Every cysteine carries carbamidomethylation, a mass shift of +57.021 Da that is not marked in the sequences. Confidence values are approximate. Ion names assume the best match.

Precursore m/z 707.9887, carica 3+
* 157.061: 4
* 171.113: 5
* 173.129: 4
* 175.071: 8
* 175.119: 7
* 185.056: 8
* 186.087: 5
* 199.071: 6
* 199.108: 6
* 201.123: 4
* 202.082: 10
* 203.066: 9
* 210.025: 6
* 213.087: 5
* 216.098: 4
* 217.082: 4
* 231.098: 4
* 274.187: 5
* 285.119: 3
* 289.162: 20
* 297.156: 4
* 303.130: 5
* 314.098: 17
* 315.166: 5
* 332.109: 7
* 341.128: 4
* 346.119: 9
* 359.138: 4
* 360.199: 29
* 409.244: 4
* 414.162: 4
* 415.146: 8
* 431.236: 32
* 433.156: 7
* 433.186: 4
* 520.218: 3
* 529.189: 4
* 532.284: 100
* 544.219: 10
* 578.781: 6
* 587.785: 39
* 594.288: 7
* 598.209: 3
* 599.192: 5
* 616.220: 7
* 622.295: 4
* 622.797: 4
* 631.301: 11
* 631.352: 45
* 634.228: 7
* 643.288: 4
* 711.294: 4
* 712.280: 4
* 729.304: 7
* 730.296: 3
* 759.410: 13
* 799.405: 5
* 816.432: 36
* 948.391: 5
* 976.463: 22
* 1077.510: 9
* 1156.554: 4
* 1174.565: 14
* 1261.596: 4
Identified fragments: {"internal-PT-CO": 171.113, "internal-SI-CO": 173.129, "a_2": 175.071, "y_1": 175.119, "b_2-H2O": 185.056, "internal-GQ": 186.087, "internal-SE-H2O": 199.071, "internal-PT": 199.108, "internal-SI": 201.123, "internal-NS": 202.082, "b_2": 203.066, "internal-ET-H2O": 213.087, "internal-TN": 216.098, "internal-SE": 217.082, "internal-ET": 231.098, "internal-TNS-H2O": 285.119, "y_3": 289.162, "internal-NSI-H2O": 297.156, "internal-TNS": 303.130, "b_3-H2O": 314.098, "internal-NSI": 315.166, "b_3": 332.109, "internal-PTC-H2O": 341.128, "internal-CGQ": 346.119, "internal-PTC": 359.138, "y_4": 360.199, "b_4-H2O": 415.146, "y_5": 431.236, "b_4": 433.156, "b_5-H2O": 529.189, "y_6": 532.284, "internal-PTCGQ": 544.219, "y_12-H2O++": 578.781, "y_12++": 587.785, "b_6-H2O": 616.220, "y_13-H2O++": 622.295, "y_13-H2O++ isotope": 622.797, "y_13++": 631.301, "y_7": 631.352, "b_6": 634.228, "internal-PTCGQV": 643.288, "b_7-H2O": 729.304, "b_7-NH3": 730.296, "y_8": 759.410, "y_9-NH3": 799.405, "y_9": 816.432, "b_9": 948.391, "y_10": 976.463, "y_11": 1077.510, "y_12-H2O": 1156.554, "y_12": 1174.565, "y_13": 1261.596}
Peptide candidates:
  DSETNSINSPTCGQVTAAGGR [99%]
Modifications: only the fixed ones
Formula: C82H136N28O36S
Calculated monoisotopic mass: 2120.9393 Da
Precursor error: +2.4 ppm
Explained intensity: 92%
Bond coverage: 16 of 20
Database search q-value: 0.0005
Source protein: Peptidase S1 domain-containing protein (PLOB_00016571, A0ABN8MUU0)
Residues: 43-63
Termini: one end was not made by the enzyme

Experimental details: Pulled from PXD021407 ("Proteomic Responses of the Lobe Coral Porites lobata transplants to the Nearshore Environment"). Source species: Porites lobata. Proteins were digested with trypsin. For these measurements the instrument was Q Exactive and fragmentation was done by HCD.